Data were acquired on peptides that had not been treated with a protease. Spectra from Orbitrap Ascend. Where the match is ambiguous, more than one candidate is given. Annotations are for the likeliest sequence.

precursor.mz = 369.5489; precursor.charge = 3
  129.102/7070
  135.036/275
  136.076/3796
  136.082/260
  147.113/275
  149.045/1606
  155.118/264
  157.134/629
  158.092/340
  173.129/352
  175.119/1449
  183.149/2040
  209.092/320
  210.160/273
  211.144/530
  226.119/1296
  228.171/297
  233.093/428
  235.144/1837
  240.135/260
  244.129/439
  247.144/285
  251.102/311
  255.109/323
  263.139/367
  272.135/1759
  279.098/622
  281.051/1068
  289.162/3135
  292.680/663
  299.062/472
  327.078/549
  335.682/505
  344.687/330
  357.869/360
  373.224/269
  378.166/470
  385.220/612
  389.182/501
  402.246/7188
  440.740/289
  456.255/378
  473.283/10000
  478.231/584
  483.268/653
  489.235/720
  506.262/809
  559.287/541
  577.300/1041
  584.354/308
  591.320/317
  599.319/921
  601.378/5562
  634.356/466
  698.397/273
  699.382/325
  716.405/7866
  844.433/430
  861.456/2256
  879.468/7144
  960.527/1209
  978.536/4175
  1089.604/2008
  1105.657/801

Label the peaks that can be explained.
imm. Y 136.08, y1-NH3 158.09, y1 175.12, b2-H2O 210.16, b2-NH3 211.14, b2 228.17, int. VY-CO 235.14, int. DK 244.13, int. YD-CO 251.10, int. VY 263.14, y2-NH3 272.14, int. YD 279.10, y2 289.16, y5-NH3++ 292.68, b6-NH3++ 344.69, b3-H2O 373.22, int. VYD 378.17, y3-NH3 385.22, y3 402.25, y4-NH3 456.26, y4 473.28, int. YDKA 478.23, b4-NH3 489.24, b4 506.26, y5-NH3 584.35, y5 601.38, b5 634.36, y6-H2O 698.40, y6-NH3 699.38, y6 716.41, y7-H2O 861.46, y7 879.47, y8-H2O 960.53, y8 978.54

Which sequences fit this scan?
KVYDKAINR - near certain

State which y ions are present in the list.
y1, y2, y3, y4, y5, y6, y7 and y8.

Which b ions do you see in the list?
b2, b4 and b5.

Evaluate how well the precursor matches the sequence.
Against the calculated m/z of 369.5487, the error is +0.4 ppm.

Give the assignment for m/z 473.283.
The peak at m/z 473.283 is the ion y4, which here means the last 4 residues (AINR), charge 1+.